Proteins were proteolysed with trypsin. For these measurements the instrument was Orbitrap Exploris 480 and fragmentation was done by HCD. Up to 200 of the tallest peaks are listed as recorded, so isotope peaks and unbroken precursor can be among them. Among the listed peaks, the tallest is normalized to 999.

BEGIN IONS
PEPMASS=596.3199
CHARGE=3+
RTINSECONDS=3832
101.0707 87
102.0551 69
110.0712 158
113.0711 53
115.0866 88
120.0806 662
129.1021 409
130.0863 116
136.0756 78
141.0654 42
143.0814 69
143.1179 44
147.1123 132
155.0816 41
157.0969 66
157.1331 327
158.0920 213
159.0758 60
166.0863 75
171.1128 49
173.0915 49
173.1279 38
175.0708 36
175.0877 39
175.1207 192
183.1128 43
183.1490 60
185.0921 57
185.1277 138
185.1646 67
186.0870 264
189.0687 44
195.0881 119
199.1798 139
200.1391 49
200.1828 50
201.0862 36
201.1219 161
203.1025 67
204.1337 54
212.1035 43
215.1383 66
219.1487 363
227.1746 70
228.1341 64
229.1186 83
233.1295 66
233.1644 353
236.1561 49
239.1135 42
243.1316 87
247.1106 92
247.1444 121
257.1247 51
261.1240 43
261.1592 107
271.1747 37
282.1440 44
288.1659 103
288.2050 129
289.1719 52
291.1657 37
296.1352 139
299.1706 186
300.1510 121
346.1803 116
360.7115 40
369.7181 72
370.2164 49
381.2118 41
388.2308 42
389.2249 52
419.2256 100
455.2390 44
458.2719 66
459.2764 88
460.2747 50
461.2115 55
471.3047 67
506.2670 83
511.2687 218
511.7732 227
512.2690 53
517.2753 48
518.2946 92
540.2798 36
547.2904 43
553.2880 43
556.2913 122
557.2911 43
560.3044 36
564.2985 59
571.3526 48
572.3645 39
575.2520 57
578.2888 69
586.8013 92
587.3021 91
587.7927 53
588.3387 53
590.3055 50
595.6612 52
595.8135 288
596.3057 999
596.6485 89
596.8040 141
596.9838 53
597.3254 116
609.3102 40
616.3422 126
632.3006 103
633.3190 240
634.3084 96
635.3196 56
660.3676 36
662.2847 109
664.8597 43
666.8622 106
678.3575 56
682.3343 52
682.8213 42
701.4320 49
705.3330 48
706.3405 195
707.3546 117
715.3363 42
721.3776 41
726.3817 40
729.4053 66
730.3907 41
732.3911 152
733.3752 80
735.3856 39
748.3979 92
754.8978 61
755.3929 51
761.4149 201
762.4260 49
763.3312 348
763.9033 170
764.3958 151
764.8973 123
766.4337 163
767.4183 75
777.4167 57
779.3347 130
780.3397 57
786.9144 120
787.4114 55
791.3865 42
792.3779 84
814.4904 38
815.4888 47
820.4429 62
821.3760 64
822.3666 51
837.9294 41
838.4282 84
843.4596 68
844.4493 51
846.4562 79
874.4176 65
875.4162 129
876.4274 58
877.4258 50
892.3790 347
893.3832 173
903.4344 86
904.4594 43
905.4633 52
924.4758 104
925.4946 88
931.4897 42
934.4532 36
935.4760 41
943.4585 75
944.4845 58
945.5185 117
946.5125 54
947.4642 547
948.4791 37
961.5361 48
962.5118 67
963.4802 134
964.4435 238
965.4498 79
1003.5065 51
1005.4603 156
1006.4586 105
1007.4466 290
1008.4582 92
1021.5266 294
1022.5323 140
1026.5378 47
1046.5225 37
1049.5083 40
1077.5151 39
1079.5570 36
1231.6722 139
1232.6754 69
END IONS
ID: FLGHTPIPYKDVAGSGK (99%)
Modifications: none
Chemical formula: C83H127N21O23
Intensity explained: 27%
Identified fragments:
- 110.0712: imm H
- 120.0806: imm F
- 129.1021: y1-H2O
- 130.0863: y1-NH3
- 136.0756: imm Y
- 147.1123: y1
- 166.0863: y4-NH3++
- 204.1337: y2
- 228.1341: int(VAG)
- 233.1644: a2
- 261.1592: b2
- 291.1657: y3
- 296.1352: int(GHT)
- 381.2118: y8++
- 419.2256: y5
- 455.2390: b4
- 511.2687: y10++
- 511.7732: y10++ 13C
- 518.2946: y6
- 556.2913: b5
- 557.2911: b5 13C
- 616.3422: y12++
- 633.3190: y7
- 635.3196: b6-H2O
- 666.8622: y13++
- 726.3817: y14-H2O++
- 735.3856: y14++
- 754.8978: y15-H2O++
- 755.3929: y15-H2O++ 13C
- 761.4149: y8
- 763.9033: y15++
- 766.4337: b7
- 820.4429: y16++
- 924.4758: y9
- 1003.5065: y10-H2O
- 1021.5266: y10
- 1022.5323: y10 13C
- 1026.5378: b9
- 1231.6722: y12
- 1232.6754: y12 13C